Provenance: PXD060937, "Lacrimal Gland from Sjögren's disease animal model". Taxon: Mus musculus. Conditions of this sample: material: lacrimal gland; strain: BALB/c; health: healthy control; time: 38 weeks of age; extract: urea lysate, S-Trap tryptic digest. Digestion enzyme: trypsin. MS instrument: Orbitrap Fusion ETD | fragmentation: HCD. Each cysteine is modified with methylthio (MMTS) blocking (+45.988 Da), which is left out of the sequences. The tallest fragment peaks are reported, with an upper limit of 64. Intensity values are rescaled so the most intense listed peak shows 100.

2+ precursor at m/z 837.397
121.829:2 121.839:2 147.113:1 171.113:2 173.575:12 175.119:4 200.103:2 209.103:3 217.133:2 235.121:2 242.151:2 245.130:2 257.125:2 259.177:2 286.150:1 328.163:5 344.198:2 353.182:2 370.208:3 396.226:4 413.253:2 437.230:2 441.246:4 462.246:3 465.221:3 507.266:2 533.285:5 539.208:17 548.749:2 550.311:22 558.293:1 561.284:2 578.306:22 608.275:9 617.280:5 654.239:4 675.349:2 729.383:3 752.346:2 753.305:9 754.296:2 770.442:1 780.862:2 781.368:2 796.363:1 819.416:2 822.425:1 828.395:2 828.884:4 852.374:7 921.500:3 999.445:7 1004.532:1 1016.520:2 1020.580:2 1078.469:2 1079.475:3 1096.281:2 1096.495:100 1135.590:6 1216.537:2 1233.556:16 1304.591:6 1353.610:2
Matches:
1) LGAQAHPFVVDCSQR | 0.99
Elemental formula: C71H112N22O21S2 | Monoisotopic mass: 1672.7814 Da | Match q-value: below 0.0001
Identified fragments: 171.113 is b2; 175.119 is y1; 200.103 is int(AQ); 209.103 is int(AH); 217.133 is int(PF-CO); 235.121 is int(HP); 242.151 is b3; 245.130 is int(PF); 257.125 is int(GAQ); 286.150 is y2-NH3; 328.163 is int(GAQA); 344.198 is int(PFV); 353.182 is b4-NH3; 370.208 is b4; 413.253 is a5; 441.246 is b5; 539.208 is y4; 548.749 is y9²⁺; 550.311 is a6; 558.293 is int(PFVVD); 561.284 is b6-NH3; 578.306 is b6; 608.275 is y10-H2O²⁺; 617.280 is y10²⁺; 654.239 is y5; 675.349 is b7; 752.346 is y13²⁺; 753.305 is y6; 780.862 is y14²⁺; 781.368 is y14²⁺ M+1; 822.425 is b8; 828.395 is precursor-H2O²⁺; 828.884 is precursor-NH3²⁺; 852.374 is y7; 921.500 is b9; 999.445 is y8; 1020.580 is b10; 1078.469 is y9-H2O; 1079.475 is y9-NH3; 1096.495 is y9; 1135.590 is b11; 1216.537 is y10-NH3; 1233.556 is y10; 1304.591 is y11; 1353.610 is b13-H2O